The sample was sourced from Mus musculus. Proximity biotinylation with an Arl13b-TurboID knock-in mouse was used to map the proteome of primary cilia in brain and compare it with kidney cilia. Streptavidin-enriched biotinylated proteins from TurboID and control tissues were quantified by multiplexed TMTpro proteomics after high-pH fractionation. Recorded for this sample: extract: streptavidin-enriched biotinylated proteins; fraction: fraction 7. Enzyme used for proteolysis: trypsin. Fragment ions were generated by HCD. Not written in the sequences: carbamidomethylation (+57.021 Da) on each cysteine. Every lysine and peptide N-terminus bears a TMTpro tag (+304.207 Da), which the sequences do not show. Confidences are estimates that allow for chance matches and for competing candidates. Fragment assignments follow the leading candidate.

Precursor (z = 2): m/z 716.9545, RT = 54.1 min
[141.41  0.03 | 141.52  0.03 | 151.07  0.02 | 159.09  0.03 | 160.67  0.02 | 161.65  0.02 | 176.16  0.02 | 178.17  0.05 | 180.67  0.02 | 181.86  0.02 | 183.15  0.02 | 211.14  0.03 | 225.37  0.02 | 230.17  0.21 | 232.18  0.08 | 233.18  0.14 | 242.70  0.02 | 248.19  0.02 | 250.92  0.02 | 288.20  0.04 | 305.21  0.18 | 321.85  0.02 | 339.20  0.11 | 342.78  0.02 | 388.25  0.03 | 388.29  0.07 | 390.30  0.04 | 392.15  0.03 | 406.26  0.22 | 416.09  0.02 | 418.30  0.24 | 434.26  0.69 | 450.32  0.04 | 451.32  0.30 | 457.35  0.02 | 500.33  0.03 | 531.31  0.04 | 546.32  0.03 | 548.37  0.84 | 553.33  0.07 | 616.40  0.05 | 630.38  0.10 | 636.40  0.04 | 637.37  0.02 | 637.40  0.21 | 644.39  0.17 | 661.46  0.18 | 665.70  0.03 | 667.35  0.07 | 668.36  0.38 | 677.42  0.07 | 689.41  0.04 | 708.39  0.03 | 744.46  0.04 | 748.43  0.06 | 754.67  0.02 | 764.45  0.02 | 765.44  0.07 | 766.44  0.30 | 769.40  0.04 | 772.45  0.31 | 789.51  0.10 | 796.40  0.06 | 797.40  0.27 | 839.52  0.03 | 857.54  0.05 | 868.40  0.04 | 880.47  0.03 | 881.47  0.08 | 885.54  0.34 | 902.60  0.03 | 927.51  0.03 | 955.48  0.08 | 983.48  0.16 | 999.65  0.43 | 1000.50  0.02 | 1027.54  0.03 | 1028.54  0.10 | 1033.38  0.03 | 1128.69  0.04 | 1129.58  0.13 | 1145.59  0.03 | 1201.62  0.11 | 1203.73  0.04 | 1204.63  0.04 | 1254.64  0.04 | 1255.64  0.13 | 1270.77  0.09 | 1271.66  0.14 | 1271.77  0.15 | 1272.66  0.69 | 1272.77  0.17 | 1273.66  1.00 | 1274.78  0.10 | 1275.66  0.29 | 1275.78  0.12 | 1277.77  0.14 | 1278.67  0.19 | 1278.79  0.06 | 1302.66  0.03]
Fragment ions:
305.21 → intact tag
339.20 → int(PIQ)
406.26 → a1
434.26 → b1
451.32 → y1
500.33 → y6(2+)
531.31 → b2
548.37 → y2
616.40 → a3
644.39 → b3
661.46 → y3
744.46 → a4
772.45 → b4
789.51 → y4
857.54 → a5
885.54 → b5
902.60 → y5
999.65 → y6
Candidate: EPIQLPK [0.99]
Elemental formula: C54[13C]14H115N11[15N]4O17 | Intensity explained: 35% | Cleavages seen: 6 of 6 | From protein: Kalirin (Kalrn, A2CG49) | Location: 1565-1571 | Organism: Mus musculus | Measured neutral mass: 1431.894 Da | Order taken from the database: none